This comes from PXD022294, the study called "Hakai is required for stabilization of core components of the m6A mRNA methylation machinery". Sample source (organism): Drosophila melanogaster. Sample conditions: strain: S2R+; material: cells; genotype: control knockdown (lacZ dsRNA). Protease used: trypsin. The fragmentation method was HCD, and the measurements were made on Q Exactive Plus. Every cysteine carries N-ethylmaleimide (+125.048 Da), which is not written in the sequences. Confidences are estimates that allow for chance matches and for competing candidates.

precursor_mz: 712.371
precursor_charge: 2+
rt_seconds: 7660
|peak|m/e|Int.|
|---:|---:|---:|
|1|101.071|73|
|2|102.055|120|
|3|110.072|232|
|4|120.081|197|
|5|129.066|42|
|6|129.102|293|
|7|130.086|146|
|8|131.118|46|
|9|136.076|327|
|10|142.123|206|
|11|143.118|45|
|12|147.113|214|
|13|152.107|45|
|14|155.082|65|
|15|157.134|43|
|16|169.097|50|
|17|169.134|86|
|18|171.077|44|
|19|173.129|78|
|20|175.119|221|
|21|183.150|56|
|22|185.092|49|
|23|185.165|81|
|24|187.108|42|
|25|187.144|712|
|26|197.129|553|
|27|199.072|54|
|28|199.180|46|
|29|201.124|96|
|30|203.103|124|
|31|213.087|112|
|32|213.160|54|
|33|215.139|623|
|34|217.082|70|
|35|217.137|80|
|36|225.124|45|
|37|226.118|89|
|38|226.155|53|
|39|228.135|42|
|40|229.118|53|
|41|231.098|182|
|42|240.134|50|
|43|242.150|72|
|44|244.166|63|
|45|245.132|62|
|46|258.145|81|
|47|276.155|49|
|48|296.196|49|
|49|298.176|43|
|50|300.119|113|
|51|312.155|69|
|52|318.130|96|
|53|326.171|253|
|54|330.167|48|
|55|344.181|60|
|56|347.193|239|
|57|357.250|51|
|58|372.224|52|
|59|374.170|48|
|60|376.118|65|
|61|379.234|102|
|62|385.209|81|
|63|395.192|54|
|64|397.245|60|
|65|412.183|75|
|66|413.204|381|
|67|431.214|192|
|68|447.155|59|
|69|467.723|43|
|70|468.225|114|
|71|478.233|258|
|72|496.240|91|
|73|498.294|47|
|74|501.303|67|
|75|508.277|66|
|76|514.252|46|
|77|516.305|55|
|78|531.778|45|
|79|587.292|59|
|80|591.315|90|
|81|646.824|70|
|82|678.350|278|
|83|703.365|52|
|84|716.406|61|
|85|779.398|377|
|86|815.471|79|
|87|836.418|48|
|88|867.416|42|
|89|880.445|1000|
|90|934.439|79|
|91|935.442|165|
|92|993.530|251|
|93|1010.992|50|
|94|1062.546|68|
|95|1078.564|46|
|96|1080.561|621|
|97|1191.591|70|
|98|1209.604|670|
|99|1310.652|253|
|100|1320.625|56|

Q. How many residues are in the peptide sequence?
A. Length: 13 residues.

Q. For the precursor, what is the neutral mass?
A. In daltons, 1422.727, from (m/z − 1.00728) × 2.

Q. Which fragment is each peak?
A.
m/z 102.055: immonium E
m/z 129.102: y1-H2O+
m/z 130.086: y1-NH3+
m/z 147.113: y1+
m/z 173.129: SL-CO internal
m/z 185.092: TT-H2O internal
m/z 187.144: a2+
m/z 197.129: b2-H2O+
m/z 199.072: ES-H2O internal
m/z 201.124: SL internal
m/z 203.103: TT internal
m/z 213.087: TE-H2O internal
m/z 215.139: b2+
m/z 217.082: ES internal
m/z 217.137: LM-CO internal
m/z 231.098: TE internal
m/z 245.132: LM internal
m/z 258.145: y2-H2O+
m/z 276.155: y2+
m/z 300.119: TES-H2O internal
m/z 318.130: TES internal
m/z 326.171: b3-H2O+
m/z 330.167: y3-NH3+
m/z 344.181: b3+
m/z 347.193: y3+
m/z 413.204: b4-H2O+
m/z 431.214: b4+
m/z 478.233: y4+
m/z 531.778: y10-H2O++
m/z 591.315: y5+
m/z 646.824: y12-H2O++
m/z 678.350: y6+
m/z 703.365: precursor-H2O++
m/z 779.398: y7+
m/z 880.445: y8+
m/z 993.530: y9+
m/z 1062.546: y10-H2O+
m/z 1080.561: y10+
m/z 1191.591: y11-H2O+
m/z 1209.604: y11+
m/z 1310.652: y12+

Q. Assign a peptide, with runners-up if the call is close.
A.
1) ITESLTTSLMAEK: very strong, 99%

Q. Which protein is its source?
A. Nucleoporin Ndc1 (Ndc1, Q9VCG4), residues 385 to 397.